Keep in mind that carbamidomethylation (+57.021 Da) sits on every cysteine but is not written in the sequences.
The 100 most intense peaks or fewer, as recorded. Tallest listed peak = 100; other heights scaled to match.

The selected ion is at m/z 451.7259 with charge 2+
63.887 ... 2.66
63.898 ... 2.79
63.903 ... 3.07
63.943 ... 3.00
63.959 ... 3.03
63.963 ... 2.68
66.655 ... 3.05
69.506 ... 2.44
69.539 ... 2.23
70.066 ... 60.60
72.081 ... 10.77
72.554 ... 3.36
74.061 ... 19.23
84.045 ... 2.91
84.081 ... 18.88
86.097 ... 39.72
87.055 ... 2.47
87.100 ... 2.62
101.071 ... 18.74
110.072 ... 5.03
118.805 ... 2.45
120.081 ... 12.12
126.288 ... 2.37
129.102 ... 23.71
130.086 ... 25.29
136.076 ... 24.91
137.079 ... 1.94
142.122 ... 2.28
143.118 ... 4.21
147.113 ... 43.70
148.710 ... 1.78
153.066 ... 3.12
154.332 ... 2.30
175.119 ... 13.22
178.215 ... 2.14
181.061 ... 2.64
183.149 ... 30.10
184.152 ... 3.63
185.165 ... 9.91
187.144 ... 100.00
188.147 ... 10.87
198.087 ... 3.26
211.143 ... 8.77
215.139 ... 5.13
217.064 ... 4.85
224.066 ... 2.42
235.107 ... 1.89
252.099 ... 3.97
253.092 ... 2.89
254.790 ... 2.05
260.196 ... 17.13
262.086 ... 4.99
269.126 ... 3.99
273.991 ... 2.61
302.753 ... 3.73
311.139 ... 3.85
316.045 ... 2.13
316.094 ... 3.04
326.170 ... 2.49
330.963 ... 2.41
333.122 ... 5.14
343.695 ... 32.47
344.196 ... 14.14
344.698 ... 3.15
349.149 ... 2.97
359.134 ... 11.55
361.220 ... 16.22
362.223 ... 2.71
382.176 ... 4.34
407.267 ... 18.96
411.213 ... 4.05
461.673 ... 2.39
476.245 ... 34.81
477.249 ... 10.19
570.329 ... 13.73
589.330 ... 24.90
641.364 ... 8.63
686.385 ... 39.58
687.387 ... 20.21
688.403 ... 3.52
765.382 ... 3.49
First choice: M(+15.99)NAYFLK (secure)
Calculated monoisotopic mass: 901.4368 Da
Precursor error: +0.5 ppm
Share of listed intensity explained: 32%
Backbone bonds with an ion: 5 of 6
From protein: Multifunctional fusion protein (P5CDh1, Q8T3P0)
Position in protein: 181-187
Species: Drosophila melanogaster
Fragment matches:
  147.113 y1 +K
  260.196 y2 +L
  407.267 y3 +F
  570.329 y4 +Y
  641.364 y5 +A
  262.086 b2 +M(+15.99)N
  333.122 b3 +A
  129.102 y1-H2O
  130.086 y1-NH3
  198.087 b2-CH4SO
  269.126 b3-CH4SO
  316.094 b3-NH3
  349.149 NAY internal
  382.176 AYF internal
  84.081 immonium K-NH3
  86.097 immonium L/I
  87.055 immonium N
  120.081 immonium F
  136.076 immonium Y
  87.100 immonium L/I isotope
  137.079 immonium Y isotope
Probable co-eluting peptide: TIPLDSVR/2 at m/z 450.76, with y1 175.119, b2 215.139, y3 361.220, y4 476.245, y5 589.330, y6 686.385

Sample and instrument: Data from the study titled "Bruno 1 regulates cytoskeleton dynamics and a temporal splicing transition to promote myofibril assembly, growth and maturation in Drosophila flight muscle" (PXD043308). This one is from Drosophila melanogaster. Conditions of this sample: material: flight muscle. The proteins underwent trypsin digestion. Acquired on Q Exactive HF with HCD.